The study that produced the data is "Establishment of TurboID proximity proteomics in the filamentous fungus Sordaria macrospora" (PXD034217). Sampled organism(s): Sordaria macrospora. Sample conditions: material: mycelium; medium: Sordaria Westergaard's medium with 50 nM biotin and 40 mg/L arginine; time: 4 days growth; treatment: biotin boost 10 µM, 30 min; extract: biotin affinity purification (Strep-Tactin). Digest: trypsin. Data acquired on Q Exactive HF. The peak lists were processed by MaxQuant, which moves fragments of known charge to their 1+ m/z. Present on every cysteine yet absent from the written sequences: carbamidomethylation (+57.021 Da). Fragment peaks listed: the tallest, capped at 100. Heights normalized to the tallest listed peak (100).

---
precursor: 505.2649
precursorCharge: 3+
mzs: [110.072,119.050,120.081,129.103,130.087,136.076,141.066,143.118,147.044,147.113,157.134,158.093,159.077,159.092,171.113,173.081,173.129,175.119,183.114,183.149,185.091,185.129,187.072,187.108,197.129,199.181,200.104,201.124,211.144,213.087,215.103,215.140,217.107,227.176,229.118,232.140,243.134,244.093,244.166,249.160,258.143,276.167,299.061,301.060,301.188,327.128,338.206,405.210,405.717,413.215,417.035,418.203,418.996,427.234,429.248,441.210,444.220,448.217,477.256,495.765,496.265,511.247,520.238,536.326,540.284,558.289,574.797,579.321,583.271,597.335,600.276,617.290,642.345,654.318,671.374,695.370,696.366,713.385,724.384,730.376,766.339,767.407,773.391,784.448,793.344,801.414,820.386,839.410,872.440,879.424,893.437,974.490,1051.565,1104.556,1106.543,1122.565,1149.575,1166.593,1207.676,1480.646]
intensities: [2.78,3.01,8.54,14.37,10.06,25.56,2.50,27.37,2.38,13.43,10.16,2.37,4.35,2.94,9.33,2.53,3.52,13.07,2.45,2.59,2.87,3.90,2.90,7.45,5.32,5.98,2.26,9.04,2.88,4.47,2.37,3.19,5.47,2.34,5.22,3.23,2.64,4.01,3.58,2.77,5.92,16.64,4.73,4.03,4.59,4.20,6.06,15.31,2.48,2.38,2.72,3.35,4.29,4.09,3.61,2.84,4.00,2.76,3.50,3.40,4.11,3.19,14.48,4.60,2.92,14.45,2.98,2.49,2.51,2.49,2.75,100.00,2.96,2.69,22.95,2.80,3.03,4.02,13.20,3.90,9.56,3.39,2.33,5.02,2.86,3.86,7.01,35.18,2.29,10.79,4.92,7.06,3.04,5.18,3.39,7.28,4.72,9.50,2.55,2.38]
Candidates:
* ALNETLAALPDETR | 99%
Mods: none
Theoretical neutral mass: 1512.7784 Da
Explained intensity: 28%
From protein: hydroxyacylglutathione hydrolase (SMACR_02597, A0A8S9A722)
Protein positions: 185-198
Observed mass: 1512.773 Da
Order taken from the database: A1-L2, N3-L6
Ion assignments: 157.13 a2+, 158.09 y1-NH3+, 175.12 y1+, 185.13 b2+, 276.17 y2+, 405.21 y3+, 511.25 b5-H2O+, 520.24 y4+, 617.29 y5+, 642.35 b6+, 695.37 b7-H2O+, 713.39 b7+, 730.38 y6+, 801.41 y7+